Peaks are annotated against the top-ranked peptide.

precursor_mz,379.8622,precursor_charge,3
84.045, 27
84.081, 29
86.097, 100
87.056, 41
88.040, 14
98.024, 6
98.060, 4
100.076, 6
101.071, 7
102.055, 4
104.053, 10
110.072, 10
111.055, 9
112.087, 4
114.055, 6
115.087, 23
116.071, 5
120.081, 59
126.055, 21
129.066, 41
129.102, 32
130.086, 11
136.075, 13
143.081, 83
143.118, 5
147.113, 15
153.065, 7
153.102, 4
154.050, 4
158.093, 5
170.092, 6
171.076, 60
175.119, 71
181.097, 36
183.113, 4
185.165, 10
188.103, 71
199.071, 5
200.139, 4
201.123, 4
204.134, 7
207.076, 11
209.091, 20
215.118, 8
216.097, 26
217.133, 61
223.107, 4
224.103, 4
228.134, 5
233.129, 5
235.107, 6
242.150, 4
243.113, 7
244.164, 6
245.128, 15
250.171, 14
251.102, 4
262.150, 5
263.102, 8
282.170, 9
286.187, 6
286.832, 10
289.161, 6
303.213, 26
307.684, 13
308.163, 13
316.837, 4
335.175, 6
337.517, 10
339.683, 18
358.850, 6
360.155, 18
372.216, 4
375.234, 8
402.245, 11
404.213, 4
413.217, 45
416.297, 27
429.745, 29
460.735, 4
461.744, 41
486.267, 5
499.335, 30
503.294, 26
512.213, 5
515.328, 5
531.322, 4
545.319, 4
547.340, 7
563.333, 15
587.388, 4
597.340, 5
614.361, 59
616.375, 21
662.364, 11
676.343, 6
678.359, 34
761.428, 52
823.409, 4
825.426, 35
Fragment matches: 175.12 y1 +R; 303.21 y2 +K; 416.30 y3 +L; 563.33 y4 +M(ox); 282.17 y4++; 678.36 y5 +N(deam); 339.68 y5++; 825.43 y6 +F; 413.22 y6++; 461.74 y7++ +P; 308.16 y7+++; 216.10 b2 +NT; 158.09 y1-NH3; 286.19 y2-NH3; 200.14 y3-NH3++; 499.34 y4-CH4SO; 545.32 y4-H2O; 250.17 y4-CH4SO++; 614.36 y5-CH4SO; 307.68 y5-CH4SO++; 761.43 y6-CH4SO; 429.75 y7-CH4SO++; 199.07 b2-NH3; 87.06 a1; 188.10 a2; 360.16 internal PFN(deam); 84.08 imm(K-NH3); 86.10 imm(L/I); 104.05 imm(M); 112.09 imm(R-NH3); 120.08 imm(F)
Hits:
1. NTPFN(deam)M(ox)LKR - 0.99
Modified residues: deamidation on N5 and oxidation on M6; Theoretical neutral mass: 1136.5648 Da; Bonds covered: 7 of 8; Order not fixed by the main ion series: N1-T2

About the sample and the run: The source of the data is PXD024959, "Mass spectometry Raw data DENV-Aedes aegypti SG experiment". Species listed for the study: Aedes aegypti and Dengue virus. DENV2 virions grown in C6/36 cells, sucrose-gradient purified, incubated 1 h at 30 °C with or without salivary gland extract, re-purified, heat inactivated, precipitated, trypsin digested; LC-MS/MS on Orbitrap; Mascot/Scaffold search. Proteins were subjected to digestion with trypsin.